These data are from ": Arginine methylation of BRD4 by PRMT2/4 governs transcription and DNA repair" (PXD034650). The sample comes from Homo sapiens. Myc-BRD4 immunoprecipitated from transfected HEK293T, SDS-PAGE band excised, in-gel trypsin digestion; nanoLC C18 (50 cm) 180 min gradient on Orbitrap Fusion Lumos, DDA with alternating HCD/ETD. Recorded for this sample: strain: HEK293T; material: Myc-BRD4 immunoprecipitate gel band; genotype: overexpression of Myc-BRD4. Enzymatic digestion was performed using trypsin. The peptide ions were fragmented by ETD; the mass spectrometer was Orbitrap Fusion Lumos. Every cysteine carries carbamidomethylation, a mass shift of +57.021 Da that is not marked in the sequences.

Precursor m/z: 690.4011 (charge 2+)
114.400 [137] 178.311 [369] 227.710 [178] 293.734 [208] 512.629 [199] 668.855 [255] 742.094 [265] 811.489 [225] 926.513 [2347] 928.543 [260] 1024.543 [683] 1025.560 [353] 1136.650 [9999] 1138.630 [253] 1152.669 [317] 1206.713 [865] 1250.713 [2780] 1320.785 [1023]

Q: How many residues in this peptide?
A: Its length is 11 residues.

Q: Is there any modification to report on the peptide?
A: No, there is none to report.

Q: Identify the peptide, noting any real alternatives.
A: LNLPDYYKIIK
Est. probability: 99%

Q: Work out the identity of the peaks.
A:
- 811.489: z6
- 926.513: z7
- 1024.543: c8
- 1136.650: z9
- 1152.669: y9
- 1250.713: c10